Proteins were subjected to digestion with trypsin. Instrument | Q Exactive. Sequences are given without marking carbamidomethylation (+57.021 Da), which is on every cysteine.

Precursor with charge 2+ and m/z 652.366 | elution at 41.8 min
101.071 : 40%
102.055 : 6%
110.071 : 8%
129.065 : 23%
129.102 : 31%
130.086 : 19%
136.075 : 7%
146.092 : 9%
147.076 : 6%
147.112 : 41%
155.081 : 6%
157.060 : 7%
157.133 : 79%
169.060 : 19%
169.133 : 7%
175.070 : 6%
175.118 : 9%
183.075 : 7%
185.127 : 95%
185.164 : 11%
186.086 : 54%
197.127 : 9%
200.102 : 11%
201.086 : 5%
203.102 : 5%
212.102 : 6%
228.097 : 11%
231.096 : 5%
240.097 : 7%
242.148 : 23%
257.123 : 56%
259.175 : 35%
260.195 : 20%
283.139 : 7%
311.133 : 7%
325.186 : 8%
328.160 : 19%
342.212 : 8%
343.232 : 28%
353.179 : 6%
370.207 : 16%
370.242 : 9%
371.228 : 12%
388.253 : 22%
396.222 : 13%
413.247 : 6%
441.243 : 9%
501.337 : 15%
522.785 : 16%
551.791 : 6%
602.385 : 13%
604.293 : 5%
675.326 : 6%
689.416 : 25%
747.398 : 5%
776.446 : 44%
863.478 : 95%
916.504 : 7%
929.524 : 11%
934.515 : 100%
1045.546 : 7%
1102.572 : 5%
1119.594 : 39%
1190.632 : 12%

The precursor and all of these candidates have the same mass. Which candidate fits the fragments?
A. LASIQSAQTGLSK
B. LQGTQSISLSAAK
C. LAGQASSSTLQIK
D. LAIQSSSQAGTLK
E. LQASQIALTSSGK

Choice C, LAGQASSSTLQIK. b and y ions matched: 5 for A, 5 for B, 15 for C, 6 for D and 4 for E.

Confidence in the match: 0.99
Annotation:
101.07 → Q immonium
129.07 → int AG
129.10 → y(1)-H2O
130.09 → y(1)-NH3
147.08 → int SS-CO
147.11 → y(1)
157.06 → int SS-H2O
157.13 → a(2)
175.07 → int SS
185.13 → b(2)
186.09 → int GQ
200.10 → int QA
242.15 → b(3)
257.12 → int AGQ
260.20 → y(2)
328.16 → int AGQA
342.21 → a(4)
353.18 → b(4)-NH3
370.21 → b(4)
370.24 → y(3)-H2O
371.23 → y(3)-NH3
388.25 → y(3)
413.25 → a(5)
441.24 → b(5)
501.34 → y(4)
522.79 → y(10)-H2O 2+
551.79 → y(11)-NH3 2+
602.39 → y(5)
689.42 → y(6)
776.45 → y(7)
863.48 → y(8)
916.50 → y(9)-H2O
934.52 → y(9)
1045.55 → y(10)-NH3
1102.57 → y(11)-NH3
1119.59 → y(11)
1190.63 → y(12)